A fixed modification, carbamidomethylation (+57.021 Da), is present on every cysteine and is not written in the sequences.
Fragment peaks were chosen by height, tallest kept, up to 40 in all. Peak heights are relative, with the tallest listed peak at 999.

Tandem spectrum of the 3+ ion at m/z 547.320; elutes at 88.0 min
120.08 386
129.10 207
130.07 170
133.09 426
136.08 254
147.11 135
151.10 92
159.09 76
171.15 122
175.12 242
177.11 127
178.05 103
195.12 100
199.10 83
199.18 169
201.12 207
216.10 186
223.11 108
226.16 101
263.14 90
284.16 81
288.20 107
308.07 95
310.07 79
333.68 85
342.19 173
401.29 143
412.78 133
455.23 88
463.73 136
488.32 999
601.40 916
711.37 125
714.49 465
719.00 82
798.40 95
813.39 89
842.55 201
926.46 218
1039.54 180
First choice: PKEDQLSQLISLIR (confidence 99%)
Monoisotopic mass: 1638.9305 Da | Intensity explained: 57% | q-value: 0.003 | Organism: Pristionchus pacificus | Residues whose order the peaks leave open: P1-K2, E3-L6
Marked peaks: 175.12: y1, 201.12: int. LS, 216.10: int. SQ, 226.16: b2, 288.20: y2, 401.29: y3, 412.78: y7-H2O++, 463.73: b8++, 488.32: y4, 601.40: y5, 711.37: b6, 714.49: y6, 798.40: b7, 842.55: y7, 926.46: b8, 1039.54: b9

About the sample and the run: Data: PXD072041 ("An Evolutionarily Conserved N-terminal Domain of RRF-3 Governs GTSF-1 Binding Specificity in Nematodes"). The study's record names Caenorhabditis briggsae and Pristionchus pacificus. Conditions of this sample: material: whole animals (gravid adults); genotype: wild type; treatment: IgG control (rabbit IgG); time: adult; extract: immunoprecipitation. Proteins were cut into peptides with trypsin. For these measurements the instrument was Q Exactive Plus and fragmentation was done by HCD.